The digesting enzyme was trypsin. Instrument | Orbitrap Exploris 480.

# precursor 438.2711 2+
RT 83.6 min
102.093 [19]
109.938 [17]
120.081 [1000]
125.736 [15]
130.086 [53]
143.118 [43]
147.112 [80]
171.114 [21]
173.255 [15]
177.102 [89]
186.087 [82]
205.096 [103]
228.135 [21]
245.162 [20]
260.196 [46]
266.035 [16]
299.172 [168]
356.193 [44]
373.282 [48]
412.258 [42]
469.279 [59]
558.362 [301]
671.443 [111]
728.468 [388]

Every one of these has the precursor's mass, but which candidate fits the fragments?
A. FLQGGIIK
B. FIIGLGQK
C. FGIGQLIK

Option C. How many b and y ions match? 4 for A, 2 for B and 7 for C.

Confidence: 0.99
What each peak is:
ion	m/z
immonium F	120.08
y1-NH3	130.09
int. GI-CO	143.12
y1	147.11
int. GI	171.11
a2	177.10
int. GQ	186.09
b2	205.10
int. GIG	228.14
y2	260.20
int. IGQ	299.17
int. GIGQ	356.19
y3	373.28
int. IGQL	412.26
y5	558.36
y6	671.44
y7	728.47